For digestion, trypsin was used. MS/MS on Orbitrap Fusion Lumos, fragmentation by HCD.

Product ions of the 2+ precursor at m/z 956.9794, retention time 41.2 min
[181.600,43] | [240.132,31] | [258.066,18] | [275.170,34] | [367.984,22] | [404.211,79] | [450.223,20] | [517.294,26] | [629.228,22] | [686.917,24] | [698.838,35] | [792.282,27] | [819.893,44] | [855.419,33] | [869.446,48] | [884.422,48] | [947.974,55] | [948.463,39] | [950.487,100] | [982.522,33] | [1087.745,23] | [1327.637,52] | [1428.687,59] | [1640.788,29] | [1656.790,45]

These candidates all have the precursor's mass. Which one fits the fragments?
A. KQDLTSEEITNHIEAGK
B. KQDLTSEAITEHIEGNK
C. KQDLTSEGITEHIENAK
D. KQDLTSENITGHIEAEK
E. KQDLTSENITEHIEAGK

A

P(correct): 0.99
Identified fragments:
275.170 → y(3)
404.211 → y(4)
517.294 → y(5)
869.446 → y(8)
982.522 → y(9)
1327.637 → y(12)
1428.687 → y(13)
1656.790 → y(15)
698.838 → b(12)^2
819.893 → b(14)^2
855.419 → b(15)^2
884.422 → y(16)-NH3^2
240.132 → b(2)-NH3
947.974 → prec-H2O^2
948.463 → prec-NH3^2